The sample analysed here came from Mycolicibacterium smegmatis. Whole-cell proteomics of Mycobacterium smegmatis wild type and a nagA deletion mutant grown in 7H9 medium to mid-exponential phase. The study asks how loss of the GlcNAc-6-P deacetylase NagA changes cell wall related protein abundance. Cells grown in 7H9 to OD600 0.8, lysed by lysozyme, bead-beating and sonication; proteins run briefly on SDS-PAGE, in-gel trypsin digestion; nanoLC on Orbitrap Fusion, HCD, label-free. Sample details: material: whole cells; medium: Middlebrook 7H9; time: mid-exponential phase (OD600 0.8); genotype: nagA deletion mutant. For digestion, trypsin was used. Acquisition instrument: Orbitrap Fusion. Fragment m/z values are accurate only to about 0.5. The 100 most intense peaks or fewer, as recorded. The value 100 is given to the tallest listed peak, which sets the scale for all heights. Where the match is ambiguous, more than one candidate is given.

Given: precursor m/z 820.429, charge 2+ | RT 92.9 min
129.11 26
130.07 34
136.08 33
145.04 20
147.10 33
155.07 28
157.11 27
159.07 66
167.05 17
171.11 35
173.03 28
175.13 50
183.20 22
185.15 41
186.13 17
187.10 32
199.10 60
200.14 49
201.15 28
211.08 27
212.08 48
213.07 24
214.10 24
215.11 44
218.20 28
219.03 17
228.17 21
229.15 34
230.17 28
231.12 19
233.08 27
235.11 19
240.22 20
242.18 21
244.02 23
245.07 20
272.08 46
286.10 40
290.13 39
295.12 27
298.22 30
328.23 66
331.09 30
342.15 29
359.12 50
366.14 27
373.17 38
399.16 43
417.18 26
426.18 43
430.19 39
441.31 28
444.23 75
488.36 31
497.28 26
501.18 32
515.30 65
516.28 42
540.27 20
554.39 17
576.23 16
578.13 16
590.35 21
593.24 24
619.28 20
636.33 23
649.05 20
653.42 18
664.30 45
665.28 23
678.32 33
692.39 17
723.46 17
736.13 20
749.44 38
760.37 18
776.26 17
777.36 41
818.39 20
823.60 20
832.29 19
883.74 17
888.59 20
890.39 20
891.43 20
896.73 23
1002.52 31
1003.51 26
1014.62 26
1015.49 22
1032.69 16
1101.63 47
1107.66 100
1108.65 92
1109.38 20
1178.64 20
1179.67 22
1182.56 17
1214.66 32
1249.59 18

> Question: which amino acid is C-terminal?
Lysine, K.

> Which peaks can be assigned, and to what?
147.10: y1; 218.20: y2; 331.09: y3; 515.30: y5; 678.32: y6; 749.44: y7; 1107.66: y10; 554.39: y10²⁺; 1178.64: y11; 1249.59: y12; 159.07: b2; 290.13: b3; 891.43: b9; 129.11: y1-H2O; 272.08: b3-H2O; 373.17: b4-H2O; 444.23: y4 or b5-H2O; 136.08: imm Y

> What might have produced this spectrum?
* GTMTAAPNFAYALLAK | 0.99

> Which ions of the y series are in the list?
y1, y2, y3, y5, y6, y7, y10, y11 and y12.

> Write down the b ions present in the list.
b2, b3 and b9.

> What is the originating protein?
Putative ligase MSMEG_5435/MSMEI_5285 (MSMEG_5435, A0R3D6), residues 247 to 262.

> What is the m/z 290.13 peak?
The m/z 290.13 peak is b3, meaning the first 3 residues (GTM), charge 1+.